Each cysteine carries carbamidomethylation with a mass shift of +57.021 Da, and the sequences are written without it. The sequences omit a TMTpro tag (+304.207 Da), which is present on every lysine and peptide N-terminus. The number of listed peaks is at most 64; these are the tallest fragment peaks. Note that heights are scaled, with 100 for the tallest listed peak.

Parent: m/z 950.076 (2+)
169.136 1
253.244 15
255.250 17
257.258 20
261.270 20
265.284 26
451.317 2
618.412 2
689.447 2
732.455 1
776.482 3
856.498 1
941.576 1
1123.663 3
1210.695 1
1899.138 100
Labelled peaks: 451.317 = y1; 856.498 = y4; 1123.663 = y7; 1210.695 = y8; 618.412 = b3; 689.447 = b4; 776.482 = b5; 1899.138 = prec
Proposed sequence: SLLASPVAEYLK
Estimated confidence: fairly high, 90%
Other contenders: none
Molecular formula: C76[13C]14H149N15[15N]4O24
Intensity explained: 52%
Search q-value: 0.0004
Species: Cricetulus griseus
Precursor neutral mass: 1898.137 Da
Order not fixed by the main ion series: S1-L3, P6-A8, E9-L11

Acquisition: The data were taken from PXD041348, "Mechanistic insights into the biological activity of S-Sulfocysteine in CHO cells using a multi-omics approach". Species of origin: Cricetulus griseus. Sample conditions: run type: fraction series; strain: CHO-K1 GS; material: cells; extract: tryptic peptides, high pH reversed-phase fraction; fraction: fraction 4. Digestion was done with trypsin. Measurements were performed with timsTOF Pro as the instrument.